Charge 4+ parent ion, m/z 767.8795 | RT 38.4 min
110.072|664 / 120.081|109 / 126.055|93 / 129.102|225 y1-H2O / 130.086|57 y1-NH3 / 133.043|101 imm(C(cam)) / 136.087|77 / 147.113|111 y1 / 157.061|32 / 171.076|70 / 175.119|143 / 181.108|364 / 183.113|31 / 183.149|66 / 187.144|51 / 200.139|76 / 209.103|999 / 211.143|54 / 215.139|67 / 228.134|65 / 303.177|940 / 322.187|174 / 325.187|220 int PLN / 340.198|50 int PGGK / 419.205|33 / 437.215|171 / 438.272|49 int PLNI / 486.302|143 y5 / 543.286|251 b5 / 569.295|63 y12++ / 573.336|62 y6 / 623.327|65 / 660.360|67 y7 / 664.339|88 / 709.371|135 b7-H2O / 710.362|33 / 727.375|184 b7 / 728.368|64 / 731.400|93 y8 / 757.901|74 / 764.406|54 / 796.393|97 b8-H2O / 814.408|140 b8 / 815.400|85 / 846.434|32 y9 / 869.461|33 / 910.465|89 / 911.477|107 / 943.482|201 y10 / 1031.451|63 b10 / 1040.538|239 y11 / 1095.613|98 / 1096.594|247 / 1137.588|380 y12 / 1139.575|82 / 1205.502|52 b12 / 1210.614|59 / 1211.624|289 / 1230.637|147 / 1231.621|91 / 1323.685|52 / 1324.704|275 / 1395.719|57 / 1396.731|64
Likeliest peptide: (ac)-IRGSSPSSC(cam)GSSPLNITSTPPPDASSPGGKK - less likely

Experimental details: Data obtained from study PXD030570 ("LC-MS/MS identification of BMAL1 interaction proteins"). The sample comes from Homo sapiens. Digestion: trypsin. Mass spectrometer: Q Exactive. Fragmentation method: HCD.